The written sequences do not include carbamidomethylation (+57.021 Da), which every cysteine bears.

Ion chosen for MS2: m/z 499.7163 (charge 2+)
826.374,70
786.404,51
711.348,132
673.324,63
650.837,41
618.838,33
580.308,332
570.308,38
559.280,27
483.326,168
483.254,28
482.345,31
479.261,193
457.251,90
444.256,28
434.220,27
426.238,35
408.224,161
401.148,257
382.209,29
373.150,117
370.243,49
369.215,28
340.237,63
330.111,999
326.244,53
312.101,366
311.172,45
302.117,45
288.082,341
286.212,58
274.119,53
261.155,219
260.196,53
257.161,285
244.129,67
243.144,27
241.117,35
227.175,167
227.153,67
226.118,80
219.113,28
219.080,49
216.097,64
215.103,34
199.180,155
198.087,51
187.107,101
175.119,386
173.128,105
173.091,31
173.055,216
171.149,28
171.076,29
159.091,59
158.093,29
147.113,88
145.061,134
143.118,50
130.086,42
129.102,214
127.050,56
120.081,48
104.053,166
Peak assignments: y_1 +K (147.113); y_2 +N (261.155); y_3 +F (408.224); y_4 +A (479.261); y_5 +T (580.308); y_6 +M (711.348); y_7 +D (826.374); b_2 +DG (173.055); b_3 +D (288.082); y_1-H2O (129.102); y_1-NH3 (130.086); y_2-H2O (243.144); y_2-NH3 (244.129); a_2 (145.061); M immonium (104.053); F immonium (120.081)
Peptide call: DGDMTAFNK, 99%
Mods: none
Elemental formula: C41H63N11O16S
Calculated monoisotopic mass: 997.4175 Da
Precursor mass error: +0.6 ppm
Order taken from the database: D1-G2

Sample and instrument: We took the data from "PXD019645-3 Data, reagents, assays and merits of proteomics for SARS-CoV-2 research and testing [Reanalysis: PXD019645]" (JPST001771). Conditions of this sample: material: cells. Digestion enzyme: trypsin. Which instrument? Orbitrap Fusion Lumos.